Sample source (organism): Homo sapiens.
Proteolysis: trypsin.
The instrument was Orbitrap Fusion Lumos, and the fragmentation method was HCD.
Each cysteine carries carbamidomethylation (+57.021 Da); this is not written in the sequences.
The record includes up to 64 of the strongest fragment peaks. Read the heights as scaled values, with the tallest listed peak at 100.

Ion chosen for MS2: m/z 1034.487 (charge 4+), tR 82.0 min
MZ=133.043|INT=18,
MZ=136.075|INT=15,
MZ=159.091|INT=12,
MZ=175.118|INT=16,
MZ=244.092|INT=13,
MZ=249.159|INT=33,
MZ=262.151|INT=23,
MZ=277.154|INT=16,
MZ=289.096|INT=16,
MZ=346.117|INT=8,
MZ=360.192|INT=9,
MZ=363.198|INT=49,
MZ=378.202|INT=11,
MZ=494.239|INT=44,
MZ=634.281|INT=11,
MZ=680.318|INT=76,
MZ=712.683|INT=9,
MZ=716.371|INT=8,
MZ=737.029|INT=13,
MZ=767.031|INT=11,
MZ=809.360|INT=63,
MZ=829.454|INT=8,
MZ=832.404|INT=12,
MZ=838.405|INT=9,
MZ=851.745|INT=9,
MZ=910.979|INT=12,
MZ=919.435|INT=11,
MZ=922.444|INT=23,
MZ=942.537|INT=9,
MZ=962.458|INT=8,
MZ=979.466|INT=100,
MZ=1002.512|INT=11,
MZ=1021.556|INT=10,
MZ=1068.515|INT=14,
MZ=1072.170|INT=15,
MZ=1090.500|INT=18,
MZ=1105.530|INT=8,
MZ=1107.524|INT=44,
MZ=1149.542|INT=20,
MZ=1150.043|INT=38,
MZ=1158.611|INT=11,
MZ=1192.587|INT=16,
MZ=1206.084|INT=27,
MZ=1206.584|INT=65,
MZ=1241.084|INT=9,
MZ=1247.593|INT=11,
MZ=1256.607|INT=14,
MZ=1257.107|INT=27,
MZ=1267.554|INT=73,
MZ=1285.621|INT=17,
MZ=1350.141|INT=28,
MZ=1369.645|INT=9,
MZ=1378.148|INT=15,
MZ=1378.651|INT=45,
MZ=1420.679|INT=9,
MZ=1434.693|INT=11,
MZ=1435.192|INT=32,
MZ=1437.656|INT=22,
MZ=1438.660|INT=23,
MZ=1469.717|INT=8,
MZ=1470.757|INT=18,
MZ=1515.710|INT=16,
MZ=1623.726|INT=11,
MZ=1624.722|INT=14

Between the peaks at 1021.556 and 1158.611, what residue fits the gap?
The gap amounts to 137.055; the matching residue is histidine (H) at residue mass 137.059.

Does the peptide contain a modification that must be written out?
No reportable modification.

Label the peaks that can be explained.
175.118,y1+ +R
262.151,y2+ +S
363.198,y3+ +T
494.239,y4+ +M
680.318,y5+ +W
809.360,y6+ +E
922.444,y7+ +L
979.466,y8+ +G
1107.524,y9+ +Q
1267.554,y10+ +C
634.281,y10++
1437.656,y12+ +GL
1623.726,y14+ +GE
919.435,y16++ +LT
277.154,b2+ +YL
378.202,b3+ +T
1021.556,b9+
1158.611,b10+ +H
1149.542,b19++
1206.084,b20++ +L
1256.607,b21++ +T
1378.148,b24++ +GEG
1434.693,b25++ +L
1090.500,y9-NH3+
360.192,b3-H2O+
1247.593,b21-H2O++
1369.645,b24-NH3++
249.159,a2+
244.092,int GEG
289.096,int CQ
346.117,int CQG
133.043,imm(C(cam))
136.075,imm(Y)
159.091,imm(W)
1150.043,b19++ isotope
1206.584,b20++ isotope
1257.107,b21++ isotope
1378.651,b24++ isotope
1435.192,b25++ isotope
1438.660,y12+ isotope
1624.722,y14+ isotope

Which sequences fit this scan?
YLTLSSIKDHPWHIQSCCALTGEGLCQGLEWMTSR
Posterior probability: 0.99